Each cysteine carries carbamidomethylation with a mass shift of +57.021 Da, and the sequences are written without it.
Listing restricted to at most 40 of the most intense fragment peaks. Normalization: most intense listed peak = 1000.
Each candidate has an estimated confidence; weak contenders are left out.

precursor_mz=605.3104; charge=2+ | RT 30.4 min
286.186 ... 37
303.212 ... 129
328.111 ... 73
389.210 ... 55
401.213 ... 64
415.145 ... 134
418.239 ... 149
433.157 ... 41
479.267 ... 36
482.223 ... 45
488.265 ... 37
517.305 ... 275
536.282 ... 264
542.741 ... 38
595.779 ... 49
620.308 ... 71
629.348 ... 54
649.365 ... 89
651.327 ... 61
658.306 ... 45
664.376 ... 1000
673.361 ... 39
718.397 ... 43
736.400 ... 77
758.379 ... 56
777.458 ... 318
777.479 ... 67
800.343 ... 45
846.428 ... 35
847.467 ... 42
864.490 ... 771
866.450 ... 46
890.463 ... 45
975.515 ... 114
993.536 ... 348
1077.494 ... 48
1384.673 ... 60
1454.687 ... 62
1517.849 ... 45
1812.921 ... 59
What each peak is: 303.212 y2+ | 418.239 y3+ | 517.305 y4+ | 664.376 y5+ | 777.458 y6+ | 864.490 y7+ | 993.536 y8+ | 433.157 b4+ | 286.186 y2-NH3+ | 401.213 y3-NH3+ | 847.467 y7-NH3+ | 975.515 y8-H2O+ | 488.265 y8-H2O++ | 328.111 b3-H2O+ | 415.145 b4-H2O+
Top hit: DTESLFVDRK
ID confidence: very strong
Chemical formula: C52H84N14O19; Matched intensity: 70%; Cleavages seen: 7 of 9; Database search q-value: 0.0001; Residues the ladder does not order: D1-T2, R9-K10

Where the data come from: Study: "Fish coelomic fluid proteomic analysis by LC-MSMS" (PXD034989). Digestion protease: trypsin. The spectra were recorded on timsTOF Pro.